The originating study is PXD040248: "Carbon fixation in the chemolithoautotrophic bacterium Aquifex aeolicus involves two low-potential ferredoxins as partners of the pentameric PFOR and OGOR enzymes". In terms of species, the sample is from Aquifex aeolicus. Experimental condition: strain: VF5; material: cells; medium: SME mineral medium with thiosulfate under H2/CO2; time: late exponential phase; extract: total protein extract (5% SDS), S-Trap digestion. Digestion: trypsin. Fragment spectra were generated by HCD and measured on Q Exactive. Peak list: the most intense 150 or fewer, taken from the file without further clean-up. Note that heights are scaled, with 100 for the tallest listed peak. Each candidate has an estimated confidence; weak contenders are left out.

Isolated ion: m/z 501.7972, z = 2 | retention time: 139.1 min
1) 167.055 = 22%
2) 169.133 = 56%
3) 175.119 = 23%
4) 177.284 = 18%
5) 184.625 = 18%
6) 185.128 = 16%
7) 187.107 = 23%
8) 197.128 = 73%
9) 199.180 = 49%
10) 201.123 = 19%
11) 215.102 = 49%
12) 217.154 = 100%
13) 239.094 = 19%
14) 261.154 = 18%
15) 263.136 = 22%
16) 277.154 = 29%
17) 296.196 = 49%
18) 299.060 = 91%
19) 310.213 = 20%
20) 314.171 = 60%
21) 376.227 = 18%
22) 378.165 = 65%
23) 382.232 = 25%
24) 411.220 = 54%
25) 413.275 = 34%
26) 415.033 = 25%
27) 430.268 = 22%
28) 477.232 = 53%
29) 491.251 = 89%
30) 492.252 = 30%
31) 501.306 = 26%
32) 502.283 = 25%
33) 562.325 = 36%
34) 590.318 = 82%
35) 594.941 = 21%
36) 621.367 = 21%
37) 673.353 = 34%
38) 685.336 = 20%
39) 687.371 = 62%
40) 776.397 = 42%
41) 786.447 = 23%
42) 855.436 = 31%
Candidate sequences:
  VDVYLPVVV (prob. 0.99)
Modified residues: none
Elemental formula: C49H79N9O13
Calculated monoisotopic mass: 1001.5797 Da
Cleavages seen: 6 of 8
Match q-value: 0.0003
Taxon: Aquifex aeolicus
Specificity: one end was not made by the enzyme
Order taken from the database: V1-D2
Annotated peaks:
- a(2), 187.11
- b(2), 215.10
- y(2), 217.15
- internal PVV, 296.20
- internal LPV, 310.21
- b(3), 314.17
- internal DVY, 378.17
- y(4), 413.28
- b(4), 477.23
- internal DVYL, 491.25
- internal DVYL M+1, 492.25
- a(5), 562.33
- b(5), 590.32
- b(6), 687.37